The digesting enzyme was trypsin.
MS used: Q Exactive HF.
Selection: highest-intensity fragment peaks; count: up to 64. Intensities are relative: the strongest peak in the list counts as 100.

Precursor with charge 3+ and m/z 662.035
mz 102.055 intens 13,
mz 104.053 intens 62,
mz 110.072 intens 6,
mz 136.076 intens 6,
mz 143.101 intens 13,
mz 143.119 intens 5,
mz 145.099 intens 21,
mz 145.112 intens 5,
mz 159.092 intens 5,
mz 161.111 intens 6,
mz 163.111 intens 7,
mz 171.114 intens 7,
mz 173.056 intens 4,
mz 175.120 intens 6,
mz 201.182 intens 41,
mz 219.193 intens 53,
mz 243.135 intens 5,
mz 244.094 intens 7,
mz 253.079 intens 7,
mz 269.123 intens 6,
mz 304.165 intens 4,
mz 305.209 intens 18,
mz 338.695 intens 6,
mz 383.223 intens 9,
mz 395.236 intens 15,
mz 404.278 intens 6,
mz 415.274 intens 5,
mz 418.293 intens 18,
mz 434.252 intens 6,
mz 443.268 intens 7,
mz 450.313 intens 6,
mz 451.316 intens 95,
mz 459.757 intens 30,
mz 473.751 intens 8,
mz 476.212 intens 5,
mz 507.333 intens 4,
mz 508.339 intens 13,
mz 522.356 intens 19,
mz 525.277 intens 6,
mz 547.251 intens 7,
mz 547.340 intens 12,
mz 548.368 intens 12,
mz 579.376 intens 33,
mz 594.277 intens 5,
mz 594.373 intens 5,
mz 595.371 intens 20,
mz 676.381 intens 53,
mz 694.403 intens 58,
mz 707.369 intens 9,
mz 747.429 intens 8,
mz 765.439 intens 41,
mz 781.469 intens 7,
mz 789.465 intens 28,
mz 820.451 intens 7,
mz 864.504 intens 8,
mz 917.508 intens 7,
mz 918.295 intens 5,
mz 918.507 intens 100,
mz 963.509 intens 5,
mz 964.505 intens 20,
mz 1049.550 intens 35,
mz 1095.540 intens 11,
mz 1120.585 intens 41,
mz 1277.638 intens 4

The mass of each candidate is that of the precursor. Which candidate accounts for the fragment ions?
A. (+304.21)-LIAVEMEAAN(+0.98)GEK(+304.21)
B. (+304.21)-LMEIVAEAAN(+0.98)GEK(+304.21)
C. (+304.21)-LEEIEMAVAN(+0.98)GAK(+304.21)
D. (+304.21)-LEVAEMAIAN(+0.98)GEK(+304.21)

Candidate C: (+304.21)-LEEIEMAVAN(+0.98)GAK(+304.21). b and y ions with a match: 2 for A, 2 for B, 14 for C and 3 for D.

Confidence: confident
Ions assigned:
451.316,y1
522.356,y2
579.376,y3
694.403,y4
765.439,y5
383.223,y5++
864.504,y6
418.293,b1
547.340,b2
676.381,b3
789.465,b4
918.507,b5
1049.550,b6
1120.585,b7
143.119,AV-CO internal
171.114,AV internal
173.056,N(+0.98)G internal
243.135,EI internal
244.094,AN(+0.98)G internal
102.055,imm(E)
104.053,imm(M)